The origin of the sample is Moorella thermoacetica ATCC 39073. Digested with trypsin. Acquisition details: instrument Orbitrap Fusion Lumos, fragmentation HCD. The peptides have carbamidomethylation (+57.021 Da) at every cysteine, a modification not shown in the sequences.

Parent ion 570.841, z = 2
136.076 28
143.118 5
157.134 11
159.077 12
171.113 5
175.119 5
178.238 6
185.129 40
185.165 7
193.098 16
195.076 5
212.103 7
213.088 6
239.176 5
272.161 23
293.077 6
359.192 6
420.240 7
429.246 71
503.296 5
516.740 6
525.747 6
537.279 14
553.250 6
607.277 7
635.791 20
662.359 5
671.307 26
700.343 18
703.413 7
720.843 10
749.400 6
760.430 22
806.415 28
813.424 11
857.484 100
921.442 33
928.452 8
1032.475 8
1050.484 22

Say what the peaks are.
175.119 y1
503.296 y4
703.413 y6
760.430 y7
857.484 y8
429.246 y8++
185.129 b2
420.240 y8-H2O++
157.134 a2
143.118 int(AV-CO)
171.113 int(AV)

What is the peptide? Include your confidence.
  IAVPGSLQVTR, high, 99%
Looks chimeric with: TGLVAGYEDGSFRPDK/3 at m/z 571.28, with b2 159.077, b3 272.161, y3 359.192, y5 662.359, y7 806.415, y8 921.442, y9 1050.484